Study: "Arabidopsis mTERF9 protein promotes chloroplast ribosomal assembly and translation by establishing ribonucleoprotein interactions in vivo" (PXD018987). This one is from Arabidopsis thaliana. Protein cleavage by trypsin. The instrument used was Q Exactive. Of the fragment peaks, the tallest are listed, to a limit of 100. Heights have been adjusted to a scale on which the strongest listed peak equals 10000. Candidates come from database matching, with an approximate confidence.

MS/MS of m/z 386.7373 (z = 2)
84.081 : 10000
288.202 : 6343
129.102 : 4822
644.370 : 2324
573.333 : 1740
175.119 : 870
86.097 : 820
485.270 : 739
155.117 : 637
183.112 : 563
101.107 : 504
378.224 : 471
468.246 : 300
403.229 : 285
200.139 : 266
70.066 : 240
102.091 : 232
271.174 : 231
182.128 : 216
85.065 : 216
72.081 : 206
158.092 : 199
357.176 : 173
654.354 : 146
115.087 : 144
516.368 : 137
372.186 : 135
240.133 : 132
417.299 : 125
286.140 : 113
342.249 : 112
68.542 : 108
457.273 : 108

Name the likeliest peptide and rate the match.
KAGIDLR (secure, 99%)

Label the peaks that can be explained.
immonium K-NH3 84.081
immonium L/I 86.097
a1 101.107
y1-NH3 158.092
y1 175.119
b2-H2O 182.128
b2-NH3 183.112
b2 200.139
b3-NH3 240.133
y2-NH3 271.174
int. GID 286.140
y2 288.202
int. AGID 357.176
precursor-NH3²⁺ 378.224
y3 403.229
a5 457.273
b5-NH3 468.246
b5 485.270
y5 573.333
y6 644.370